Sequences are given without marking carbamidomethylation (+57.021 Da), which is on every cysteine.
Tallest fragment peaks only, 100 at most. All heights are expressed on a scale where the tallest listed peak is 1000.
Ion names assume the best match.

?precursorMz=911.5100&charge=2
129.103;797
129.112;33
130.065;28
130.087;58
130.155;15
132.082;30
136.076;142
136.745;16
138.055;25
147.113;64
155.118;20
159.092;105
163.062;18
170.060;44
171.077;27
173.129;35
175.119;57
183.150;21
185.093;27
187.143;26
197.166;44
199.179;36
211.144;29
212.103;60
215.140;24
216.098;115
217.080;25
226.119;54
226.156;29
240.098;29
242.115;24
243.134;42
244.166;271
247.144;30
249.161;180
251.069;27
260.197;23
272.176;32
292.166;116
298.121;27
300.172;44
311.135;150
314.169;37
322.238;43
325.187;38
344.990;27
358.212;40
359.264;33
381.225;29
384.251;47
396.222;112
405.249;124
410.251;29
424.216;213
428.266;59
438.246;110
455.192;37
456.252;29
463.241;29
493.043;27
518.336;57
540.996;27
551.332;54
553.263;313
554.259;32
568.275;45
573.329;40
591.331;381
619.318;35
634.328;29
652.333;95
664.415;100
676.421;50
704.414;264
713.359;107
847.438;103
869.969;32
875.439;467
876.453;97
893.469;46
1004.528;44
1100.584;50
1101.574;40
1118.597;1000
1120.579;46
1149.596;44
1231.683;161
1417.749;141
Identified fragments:
y1-H2O: 129.103
y1-NH3: 130.087
imm. Y: 136.076
y1: 147.113
imm. W: 159.092
internal IP-CO: 183.150
internal IP: 211.144
internal PQ: 226.119
y2-H2O: 226.156
y2: 244.166
a2: 249.161
internal WI-CO: 272.176
internal YK: 292.166
internal WI: 300.172
y3: 381.225
b3: 405.249
internal KWI: 428.266
y4: 438.246
internal PQND: 455.192
y5: 551.332
internal PQNDL: 568.275
b4: 591.331
y6: 664.415
a5: 676.421
b5: 704.414
y8-NH3: 876.453
y9-NH3: 1004.528
y10-H2O: 1100.584
y10-NH3: 1101.574
y10: 1118.597
y11: 1231.683
y12: 1417.749
Best candidate: LYKWIPQNDLLGHPK
Estimated probability: 0.50
Alternative assignments: LYKWLPQNDLLGHPK, 0.50
I/L variants: identical fragment masses.

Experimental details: Species: Homo sapiens. Sample conditions: material: colon mucosa biopsy (sigmoid); clinical group: ulcerative colitis (non-inflamed tissue); method: nanoLC C18, Q Exactive Plus, positive DDA, label-free. The enzyme used for digestion was trypsin. Fragmentation | HCD.